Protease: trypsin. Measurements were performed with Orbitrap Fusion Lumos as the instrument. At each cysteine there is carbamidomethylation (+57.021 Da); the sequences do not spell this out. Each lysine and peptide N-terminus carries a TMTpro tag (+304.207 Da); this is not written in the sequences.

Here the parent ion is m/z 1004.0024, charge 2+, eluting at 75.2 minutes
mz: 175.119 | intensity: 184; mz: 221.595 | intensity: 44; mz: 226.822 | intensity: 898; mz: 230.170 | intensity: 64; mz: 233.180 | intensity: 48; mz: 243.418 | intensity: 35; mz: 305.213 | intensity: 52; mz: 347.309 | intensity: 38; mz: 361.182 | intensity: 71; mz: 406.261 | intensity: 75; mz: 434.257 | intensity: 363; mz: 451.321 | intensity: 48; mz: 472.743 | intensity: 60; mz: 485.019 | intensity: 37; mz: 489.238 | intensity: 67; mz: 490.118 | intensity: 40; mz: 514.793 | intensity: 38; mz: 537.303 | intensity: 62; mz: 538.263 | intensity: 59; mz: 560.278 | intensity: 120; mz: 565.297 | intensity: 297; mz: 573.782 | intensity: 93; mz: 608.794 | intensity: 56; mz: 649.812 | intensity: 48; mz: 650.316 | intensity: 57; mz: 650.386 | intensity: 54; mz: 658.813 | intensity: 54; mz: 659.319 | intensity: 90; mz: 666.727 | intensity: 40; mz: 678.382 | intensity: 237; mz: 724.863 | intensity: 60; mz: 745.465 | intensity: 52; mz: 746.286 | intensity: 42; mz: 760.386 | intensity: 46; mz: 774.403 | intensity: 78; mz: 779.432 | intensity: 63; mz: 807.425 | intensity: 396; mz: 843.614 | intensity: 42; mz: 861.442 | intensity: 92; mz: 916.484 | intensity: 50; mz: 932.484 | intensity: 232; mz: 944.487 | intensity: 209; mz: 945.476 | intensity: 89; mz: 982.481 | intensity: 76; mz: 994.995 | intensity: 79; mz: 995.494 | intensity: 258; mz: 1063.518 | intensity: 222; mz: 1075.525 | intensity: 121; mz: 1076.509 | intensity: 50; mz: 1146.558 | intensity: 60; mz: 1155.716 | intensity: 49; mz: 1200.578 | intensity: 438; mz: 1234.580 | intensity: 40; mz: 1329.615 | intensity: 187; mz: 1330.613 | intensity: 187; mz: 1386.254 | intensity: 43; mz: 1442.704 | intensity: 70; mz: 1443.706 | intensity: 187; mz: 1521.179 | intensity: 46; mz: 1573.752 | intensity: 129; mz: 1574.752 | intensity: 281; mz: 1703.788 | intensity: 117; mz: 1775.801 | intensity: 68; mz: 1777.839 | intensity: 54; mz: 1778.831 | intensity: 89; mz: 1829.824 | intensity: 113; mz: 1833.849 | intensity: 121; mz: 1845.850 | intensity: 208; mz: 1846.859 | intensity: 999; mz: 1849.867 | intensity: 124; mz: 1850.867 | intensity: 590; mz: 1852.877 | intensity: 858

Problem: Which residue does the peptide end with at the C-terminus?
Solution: The residue is arginine (R).

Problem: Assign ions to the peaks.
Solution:
175.119  y1 +R
361.182  y3 +GE
489.238  y4 +Q
560.278  y5 +A
774.403  y7 +TL
861.442  y8 +S
932.484  y9 +A
1063.518  y10 +M
1200.578  y11 +H
1329.615  y12 +E
1442.704  y13 +L
1573.752  y14 +M
434.257  b1 +E
565.297  b2 +M
678.382  b3 +L
807.425  b4 +E
944.487  b5 +H
1075.525  b6 +M
1146.558  b7 +A
573.782  b7^2
658.813  b9-H2O^2
406.261  a1
537.303  a2
650.386  a3
779.432  a4
916.484  a5
994.995  precursor-H2O^2
995.494  precursor-NH3^2
305.213  intact tag
1330.613  y12 13C

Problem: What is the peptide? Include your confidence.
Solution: EMLEHMASTLAQGER (secure)

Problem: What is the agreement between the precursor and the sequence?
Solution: m/z calculated: 1004.0016. Resulting error: +0.8 ppm.